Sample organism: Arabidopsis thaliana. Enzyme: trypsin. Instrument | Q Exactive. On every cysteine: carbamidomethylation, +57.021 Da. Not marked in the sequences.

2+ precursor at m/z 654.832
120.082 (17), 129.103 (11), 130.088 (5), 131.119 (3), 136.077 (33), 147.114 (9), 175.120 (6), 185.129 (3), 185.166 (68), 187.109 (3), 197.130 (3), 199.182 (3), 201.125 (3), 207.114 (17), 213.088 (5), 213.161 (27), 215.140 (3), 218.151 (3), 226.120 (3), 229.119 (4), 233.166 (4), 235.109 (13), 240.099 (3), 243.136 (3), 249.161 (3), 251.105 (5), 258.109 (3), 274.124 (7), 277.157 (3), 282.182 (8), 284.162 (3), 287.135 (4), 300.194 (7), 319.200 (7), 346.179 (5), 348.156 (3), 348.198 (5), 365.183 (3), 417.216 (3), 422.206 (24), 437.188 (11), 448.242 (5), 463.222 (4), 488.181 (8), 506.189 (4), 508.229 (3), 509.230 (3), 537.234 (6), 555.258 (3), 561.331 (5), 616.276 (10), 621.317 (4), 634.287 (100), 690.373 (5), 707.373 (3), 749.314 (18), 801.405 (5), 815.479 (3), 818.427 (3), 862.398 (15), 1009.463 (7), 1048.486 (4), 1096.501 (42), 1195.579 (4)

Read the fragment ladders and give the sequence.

Neutral precursor mass: 1307.649 Da, from m/z 654.832 at charge 2+.

The y-ion series, read from the C-terminus, with a start of 19.018 (water plus a proton):
y1 147.114: +128.096 = K
y 365.183: +218.069 = a mass that would fit A + M(+15.99), or M + S
y 422.206: +57.023 = G
y 537.234: +115.028 = D
y 634.287: +97.053 = P
y 749.314: +115.027 = D
y 862.398: +113.084 = L/I
y 1009.463: +147.065 = F
y 1096.501: +87.038 = S
y 1195.579: +99.078 = V
Taking the last y ion from MH+ leaves 113.08 = L/I

b ladder from the N-terminus, baseline proton = 1.007:
b2 213.161: +212.154 = a mass that would fit L/I + V
b3 300.194: +87.033 = S

Sequence with mass gaps: LVSFLDPDG[gap 218.069]K. I and L are not distinguished.

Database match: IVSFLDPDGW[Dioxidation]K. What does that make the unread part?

The gap of 218.069 is W[Dioxidation], calculated 218.069.
Whole peptide: calculated 1307.640 Da, measured 1307.649.

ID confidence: 0.90
Fragment assignments: 634.29 (y5) | 185.17 (a2) | 1096.50 (y9) | 213.16 (b2) | 422.21 (y3) | 749.31 (y6) | 207.11 (int SF-CO) | 120.08 (imm(F)) | 862.40 (y7) | 235.11 (int SF) | 129.10 (y1-H2O) | 616.28 (y5-H2O) | 147.11 (y1) | 282.18 (b3-H2O) | 488.18 (int PDGW[Dioxidation]) | 1009.46 (y8) | 300.19 (b3) | 537.23 (y4) | 130.09 (y1-NH3) | 213.09 (int DP) | 463.22 (int SFLD) | 229.12 (int LD) | 1195.58 (y10) | 201.13 (int LD-CO) | 187.11 (int VS) | 348.16 (y2-NH3) | 365.18 (y2)